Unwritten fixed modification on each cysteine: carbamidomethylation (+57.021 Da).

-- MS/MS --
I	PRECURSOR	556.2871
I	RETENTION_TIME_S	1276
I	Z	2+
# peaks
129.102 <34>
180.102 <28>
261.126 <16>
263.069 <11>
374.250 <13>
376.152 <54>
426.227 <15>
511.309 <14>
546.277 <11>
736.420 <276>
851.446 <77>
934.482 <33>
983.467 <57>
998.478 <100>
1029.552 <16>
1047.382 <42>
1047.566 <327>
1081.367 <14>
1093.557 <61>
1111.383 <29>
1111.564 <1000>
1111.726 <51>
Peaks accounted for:
ion	m/z
y(3) +RAK	374.25
y(4) +H	511.31
y(6) +PQ	736.42
y(7) +D	851.45
y(7) 2+	426.23
y(8) +M(+15.99)	998.48
b(2) +IM(+15.99)	261.13
b(3) +D	376.15
y(1)-H2O	129.10
y(8)-CH4SO	934.48
prec	1111.56
Best hit: IM(+15.99)DPQHRAK [secure, 99%]
Molecular formula: C46H78N16O14S | Precursor error: -0.7 ppm | Intensity explained: 72% | Backbone bonds with an ion: 5 of 8 | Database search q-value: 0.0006 | Protein: SAM and SH3 domain-containing protein 3 (SASH3, O75995) | Position in protein: 297-305 | Neutral mass: 1110.560 Da

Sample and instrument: Sampled organism(s): Homo sapiens. Was there a digestion step? No, the peptides were measured without protease treatment. Acquisition was done on Orbitrap Fusion Lumos.